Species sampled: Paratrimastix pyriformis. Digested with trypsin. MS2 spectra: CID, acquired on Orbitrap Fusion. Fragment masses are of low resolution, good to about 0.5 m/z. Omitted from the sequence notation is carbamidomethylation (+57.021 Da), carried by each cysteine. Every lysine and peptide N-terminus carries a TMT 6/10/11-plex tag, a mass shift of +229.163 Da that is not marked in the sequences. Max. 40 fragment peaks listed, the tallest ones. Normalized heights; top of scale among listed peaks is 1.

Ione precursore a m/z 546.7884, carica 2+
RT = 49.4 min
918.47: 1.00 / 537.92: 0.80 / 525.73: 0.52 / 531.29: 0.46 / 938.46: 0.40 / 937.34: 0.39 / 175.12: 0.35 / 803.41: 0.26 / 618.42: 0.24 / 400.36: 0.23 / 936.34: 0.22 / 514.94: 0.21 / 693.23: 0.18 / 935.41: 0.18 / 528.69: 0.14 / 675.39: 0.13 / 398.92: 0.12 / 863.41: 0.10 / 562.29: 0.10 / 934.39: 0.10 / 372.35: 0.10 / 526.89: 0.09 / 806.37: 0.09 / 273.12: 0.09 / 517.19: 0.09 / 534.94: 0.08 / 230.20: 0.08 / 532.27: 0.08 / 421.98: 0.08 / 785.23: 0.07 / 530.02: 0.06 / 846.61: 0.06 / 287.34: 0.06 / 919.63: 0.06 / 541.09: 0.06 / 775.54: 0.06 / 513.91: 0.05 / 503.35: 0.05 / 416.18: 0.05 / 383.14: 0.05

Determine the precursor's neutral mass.
The calculation (m/z − 1.00728) × 2 returns 1091.562 Da.

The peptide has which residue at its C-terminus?
R, arginine.

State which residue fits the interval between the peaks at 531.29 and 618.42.
For a gap of 87.13, the match is serine (S), with residue mass 87.03.

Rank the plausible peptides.
1) GLMSGQDR - 99%

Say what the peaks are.
175.12 [y1], 273.12 [y2-17], 287.34 [b1], 372.35 [a2], 400.36 [b2], 503.35 [a3], 531.29 [b3], 532.27 [b3 M+1], 537.92 [precursor-18(2+)], 562.29 [y5], 618.42 [b4], 675.39 [b5], 693.23 [y6], 775.54 [a6], 803.41 [b6], 806.37 [y7], 918.47 [b7], 919.63 [b7 M+1]

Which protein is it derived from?
Nucleolar MIF4G domain-containing protein 1 (PAPYR_12533, A0ABQ8U1R6), residues 772 to 779.

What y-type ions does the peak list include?
y1, y5, y6 and y7.

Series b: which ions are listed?
b1, b2, b3, b4, b5, b6 and b7.

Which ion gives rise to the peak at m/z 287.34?
m/z 287.34 is due to b1, that is, the first residue (G), charge 1+.